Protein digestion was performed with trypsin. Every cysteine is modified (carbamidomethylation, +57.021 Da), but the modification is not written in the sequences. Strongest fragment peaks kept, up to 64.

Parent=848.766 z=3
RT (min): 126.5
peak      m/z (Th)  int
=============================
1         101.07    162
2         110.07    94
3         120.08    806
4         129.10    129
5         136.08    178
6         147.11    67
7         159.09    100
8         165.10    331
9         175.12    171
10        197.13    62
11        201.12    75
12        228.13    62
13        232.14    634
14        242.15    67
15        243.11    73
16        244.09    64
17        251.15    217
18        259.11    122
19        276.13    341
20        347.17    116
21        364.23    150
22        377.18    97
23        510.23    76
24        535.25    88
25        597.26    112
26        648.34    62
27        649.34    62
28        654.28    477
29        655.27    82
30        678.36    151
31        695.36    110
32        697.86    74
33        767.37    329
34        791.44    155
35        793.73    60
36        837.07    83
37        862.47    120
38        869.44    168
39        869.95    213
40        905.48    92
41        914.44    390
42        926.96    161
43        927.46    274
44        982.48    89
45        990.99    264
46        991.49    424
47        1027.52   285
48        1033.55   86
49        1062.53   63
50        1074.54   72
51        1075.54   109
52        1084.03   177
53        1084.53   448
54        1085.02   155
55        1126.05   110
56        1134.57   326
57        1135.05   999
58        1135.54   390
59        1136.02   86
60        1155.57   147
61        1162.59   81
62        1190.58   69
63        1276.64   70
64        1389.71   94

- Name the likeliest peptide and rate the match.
  LHIAQDINQENLQLFLGSYN[Deamidated]GR
Estimated confidence: 0.99

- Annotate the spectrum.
  175.12 → y1 +R
232.14 → y2 +G
347.17 → y3 +N[Deamidated]
510.23 → y4 +Y
597.26 → y5 +S
654.28 → y6 +G
767.37 → y7 +L
914.44 → y8 +F
1027.52 → y9 +L
1155.57 → y10 +Q
991.49 → y17 2+
251.15 → b2 +LH
364.23 → b3 +I
678.36 → b6 +AQD
791.44 → b7 +I
905.48 → b8 +N
1033.55 → b9 +Q
1162.59 → b10 +E
1276.64 → b11 +N
1389.71 → b12 +L
695.36 → b12 2+
982.48 → y17-H2O 2+
228.13 → internal IN
242.15 → internal LQ
243.11 → internal NQ
244.09 → internal QD
101.07 → immonium Q
110.07 → immonium H
120.08 → immonium F
136.08 → immonium Y

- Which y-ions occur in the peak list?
  y1, y2, y3, y4, y5, y6, y7, y8, y9, y10 and y17.

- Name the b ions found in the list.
  b2, b3, b6, b7, b8, b9, b10, b11 and b12.